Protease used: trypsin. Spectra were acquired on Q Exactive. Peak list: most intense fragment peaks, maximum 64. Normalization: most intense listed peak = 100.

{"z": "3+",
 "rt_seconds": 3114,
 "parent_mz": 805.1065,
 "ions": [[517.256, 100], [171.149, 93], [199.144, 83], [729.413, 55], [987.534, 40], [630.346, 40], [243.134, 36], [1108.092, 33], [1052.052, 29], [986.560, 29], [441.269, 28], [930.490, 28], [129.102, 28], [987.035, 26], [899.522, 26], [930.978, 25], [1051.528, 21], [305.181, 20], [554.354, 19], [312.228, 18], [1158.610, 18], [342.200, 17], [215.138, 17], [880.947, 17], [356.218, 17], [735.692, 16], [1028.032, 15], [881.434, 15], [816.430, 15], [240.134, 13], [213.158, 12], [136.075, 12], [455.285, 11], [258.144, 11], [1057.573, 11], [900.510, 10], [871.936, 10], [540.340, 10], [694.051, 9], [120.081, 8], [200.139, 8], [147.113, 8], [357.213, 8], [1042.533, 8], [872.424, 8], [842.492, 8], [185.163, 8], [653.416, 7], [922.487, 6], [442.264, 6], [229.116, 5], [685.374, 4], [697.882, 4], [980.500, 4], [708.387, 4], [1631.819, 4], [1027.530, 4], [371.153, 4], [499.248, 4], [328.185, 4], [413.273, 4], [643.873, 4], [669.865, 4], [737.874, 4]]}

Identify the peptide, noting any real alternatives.
VVIELVESEEKTASGIVLPDSAK - 99%

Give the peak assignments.
y1: 147.113
y3: 305.181
y5: 517.256
y6: 630.346
y7: 729.413
y8: 842.492
y9: 899.522
y10: 986.560
y11: 1057.573
y13++: 643.873
y14++: 708.387
y16: 1631.819
y16++: 816.430
y17++: 880.947
y18++: 930.490
y19++: 987.035
y20++: 1051.528
y21++: 1108.092
b2: 199.144
b3: 312.228
b4: 441.269
b5: 554.354
b6: 653.416
y1-H2O: 129.102
y2-H2O: 200.139
y5-H2O: 499.248
y17-H2O++: 871.936
y17-NH3++: 872.424
y20-H2O++: 1042.533
b12-H2O++: 669.865
a2: 171.149
a4: 413.273
int(VI-CO): 185.163
int(VI): 213.158
int(IE-CO): 215.138
int(VE): 229.116
int(EK-H2O): 240.134
int(IE): 243.134
int(EK): 258.144
int(VIE): 342.200
int(IEL): 356.218
int(SGIV): 357.213
int(PDSA): 371.153
int(VIEL): 455.285
y19++ isotope: 987.534

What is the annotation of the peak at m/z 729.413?
The annotation at m/z 729.413 is y7, which stands for the last 7 residues (VLPDSAK), charge 1+.

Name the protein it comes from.
Co-chaperonin GroES (groES, P28599), residues 9 to 31.

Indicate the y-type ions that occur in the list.
y1, y3, y5, y6, y7, y8, y9, y10, y11, y13, y14, y16, y17, y18, y19, y20 and y21.

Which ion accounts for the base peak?
m/z 517.256 is identified as y5, representing the last 5 residues (PDSAK), charge 1+.